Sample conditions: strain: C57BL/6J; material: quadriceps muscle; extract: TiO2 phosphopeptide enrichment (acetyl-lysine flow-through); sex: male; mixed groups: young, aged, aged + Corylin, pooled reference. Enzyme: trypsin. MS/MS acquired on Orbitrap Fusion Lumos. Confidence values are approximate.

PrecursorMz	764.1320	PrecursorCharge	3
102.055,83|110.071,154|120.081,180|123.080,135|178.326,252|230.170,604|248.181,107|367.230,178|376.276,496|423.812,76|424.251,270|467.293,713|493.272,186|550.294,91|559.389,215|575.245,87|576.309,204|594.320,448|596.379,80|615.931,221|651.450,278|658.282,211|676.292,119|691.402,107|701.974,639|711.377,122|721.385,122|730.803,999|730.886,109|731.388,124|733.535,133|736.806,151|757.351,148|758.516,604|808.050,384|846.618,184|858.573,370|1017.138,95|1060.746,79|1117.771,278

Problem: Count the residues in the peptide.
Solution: 15 residues.

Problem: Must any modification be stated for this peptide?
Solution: Yes. Modification(s): a TMT 6/10/11-plex tag on the N-terminus, trioxidation on C3, a TMT 6/10/11-plex tag on K14 and a TMT 6/10/11-plex tag on K15.

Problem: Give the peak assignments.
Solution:
- 376.276: y1
- 733.535: y2
- 846.618: y3
- 423.812: y3 2+
- 1060.746: y5
- 1117.771: y6
- 559.389: y6 2+
- 615.931: y7 2+
- 651.450: y8 2+
- 701.974: y9 2+
- 758.516: y10 2+
- 808.050: y11 2+
- 858.573: y12 2+
- 367.230: b1
- 424.251: b2
- 575.245: b3
- 676.292: b4
- 658.282: b4-H2O
- 757.351: b5-H2O
- 110.071: immonium H
- 230.170: tag ion

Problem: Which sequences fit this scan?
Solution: [TMT6plex]-HGC[Trioxidation]TVLTALGTILK[TMT6plex]K[TMT6plex] (confidence 90%)

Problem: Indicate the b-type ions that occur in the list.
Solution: b1, b2, b3 and b4.

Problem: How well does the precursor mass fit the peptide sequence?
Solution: The calculated value is m/z 764.1306, and the resulting error is +1.9 ppm.